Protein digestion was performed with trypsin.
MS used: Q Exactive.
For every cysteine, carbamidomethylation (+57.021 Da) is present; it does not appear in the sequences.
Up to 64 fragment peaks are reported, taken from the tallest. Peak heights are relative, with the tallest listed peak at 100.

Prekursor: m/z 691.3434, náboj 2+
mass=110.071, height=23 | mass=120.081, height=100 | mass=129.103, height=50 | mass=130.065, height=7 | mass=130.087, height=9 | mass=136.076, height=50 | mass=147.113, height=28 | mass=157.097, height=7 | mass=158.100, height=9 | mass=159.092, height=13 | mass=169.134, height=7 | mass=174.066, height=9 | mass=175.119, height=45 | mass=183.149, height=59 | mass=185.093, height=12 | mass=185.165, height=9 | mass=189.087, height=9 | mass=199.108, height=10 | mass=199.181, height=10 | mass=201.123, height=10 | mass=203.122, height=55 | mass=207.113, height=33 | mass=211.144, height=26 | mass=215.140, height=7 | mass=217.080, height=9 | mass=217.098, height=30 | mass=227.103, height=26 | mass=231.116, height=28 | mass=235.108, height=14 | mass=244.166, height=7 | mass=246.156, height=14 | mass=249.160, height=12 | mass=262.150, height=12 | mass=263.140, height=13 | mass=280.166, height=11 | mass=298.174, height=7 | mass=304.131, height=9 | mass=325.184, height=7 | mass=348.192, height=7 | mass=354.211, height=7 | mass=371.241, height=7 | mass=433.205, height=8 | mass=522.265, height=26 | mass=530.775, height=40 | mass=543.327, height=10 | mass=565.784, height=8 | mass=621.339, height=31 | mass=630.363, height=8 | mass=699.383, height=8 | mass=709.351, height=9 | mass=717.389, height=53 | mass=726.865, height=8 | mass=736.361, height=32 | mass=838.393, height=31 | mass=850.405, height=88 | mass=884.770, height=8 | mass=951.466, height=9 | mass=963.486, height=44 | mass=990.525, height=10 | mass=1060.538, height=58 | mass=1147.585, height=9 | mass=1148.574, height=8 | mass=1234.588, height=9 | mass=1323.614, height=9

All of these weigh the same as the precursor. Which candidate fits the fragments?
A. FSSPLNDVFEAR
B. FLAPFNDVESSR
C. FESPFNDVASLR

The answer is FSSPLNDVFEAR, option A. Looking at matched b and y ions, we get 12 for A, 3 for B and 2 for C.

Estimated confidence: 99%
Labelled peaks: 120.081 (imm(F)), 850.405 (y7), 183.149 (int(PL-CO)), 1060.538 (y9), 175.119 (y1), 963.486 (y8), 530.775 (y9^2), 207.113 (a2), 736.361 (y6), 621.339 (y5), 217.098 (b2-H2O), 522.265 (y4), 211.144 (int(PL)), 246.156 (y2), 235.108 (b2), 185.093 (int(SP)), 280.166 (int(SPL-H2O)), 1147.585 (y10), 1234.588 (y11), 304.131 (b3-H2O), 565.784 (y10-NH3^2), 298.174 (int(SPL)), 157.097 (int(SP-CO)), 325.184 (int(PLN))